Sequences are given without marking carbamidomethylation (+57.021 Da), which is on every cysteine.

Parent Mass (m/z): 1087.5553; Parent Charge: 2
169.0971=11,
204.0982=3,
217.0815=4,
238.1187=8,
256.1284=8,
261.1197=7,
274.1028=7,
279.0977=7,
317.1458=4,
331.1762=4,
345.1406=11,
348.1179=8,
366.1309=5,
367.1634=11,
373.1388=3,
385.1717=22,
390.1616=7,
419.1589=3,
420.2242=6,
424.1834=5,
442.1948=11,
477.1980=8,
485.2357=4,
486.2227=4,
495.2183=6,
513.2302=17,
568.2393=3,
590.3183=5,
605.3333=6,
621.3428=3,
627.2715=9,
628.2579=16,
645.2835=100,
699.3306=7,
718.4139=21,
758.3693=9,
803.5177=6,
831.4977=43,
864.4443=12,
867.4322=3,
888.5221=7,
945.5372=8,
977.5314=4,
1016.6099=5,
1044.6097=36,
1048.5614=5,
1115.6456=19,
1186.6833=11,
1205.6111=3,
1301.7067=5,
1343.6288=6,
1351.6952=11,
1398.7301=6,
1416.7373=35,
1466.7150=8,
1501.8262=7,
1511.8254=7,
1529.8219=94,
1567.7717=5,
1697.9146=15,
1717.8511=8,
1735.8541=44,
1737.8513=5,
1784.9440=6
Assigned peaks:
| m/z | ion |
|---|---|
| 645.2835 | y7+ |
| 1529.8219 | b15+ |
| 831.4977 | b7+ |
| 1044.6097 | b10+ |
| 1416.7373 | b14+ |
| 385.1717 | internal PASE |
| 718.4139 | b6+ |
| 1115.6456 | b11+ |
| 513.2302 | internal PASEGA |
| 628.2579 | y7-NH3+ |
| 1697.9146 | b17+ |
| 345.1406 | internal ASEG |
| 1186.6833 | b12+ |
| 169.0971 | internal PA |
| 442.1948 | internal PASEG |
| 758.3693 | y8+ |
| 627.2715 | y7-H2O+ |
| 945.5372 | b9+ |
| 256.1284 | internal PAS |
| 477.1980 | y5+ |
| 238.1187 | internal PAS-H2O |
| 888.5221 | b8+ |
| 274.1028 | internal SEG |
| 1501.8262 | a15+ |
| 390.1616 | y4+ |
| 261.1197 | y3+ |
| 1784.9440 | b18+ |
| 1398.7301 | b14-H2O+ |
| 605.3333 | b5+ |
| 1301.7067 | b13+ |
| 1016.6099 | a10+ |
| 217.0815 | internal SE |
| 204.0982 | y2+ |
| 373.1388 | y4-NH3+ |
Leading candidate: KLAEYLIGGVAADDLPASEGAN
Confidence in the match: confident, 99%
Also possible: none found
Modified residues: none
Molecular formula: C95H152N24O34
Precursor mass error: +2.7 ppm
Share of listed intensity explained: 73%
Backbone bonds with an ion: 15 of 21
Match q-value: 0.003
Protein match: Arginine deiminase (arcA, P13981)
Cleavage: one end was not made by the enzyme
Residues the ladder does not order: K1-Y5, P16-A17, A21-N22

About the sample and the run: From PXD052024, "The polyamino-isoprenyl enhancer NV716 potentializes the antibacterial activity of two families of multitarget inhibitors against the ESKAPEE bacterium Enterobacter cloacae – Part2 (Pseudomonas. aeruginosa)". Sample source (organism): Pseudomonas aeruginosa BWHPSA046. Sample conditions: strain: PAO1; material: total cell lysate; extract: streptavidin enrichment of desthiobiotin-clicked proteins. Peptides were produced with trypsin as the protease. Acquisition was done on Q Exactive Plus. Fragment m/z values are singly charged equivalents where a charge could be assigned, and as recorded otherwise.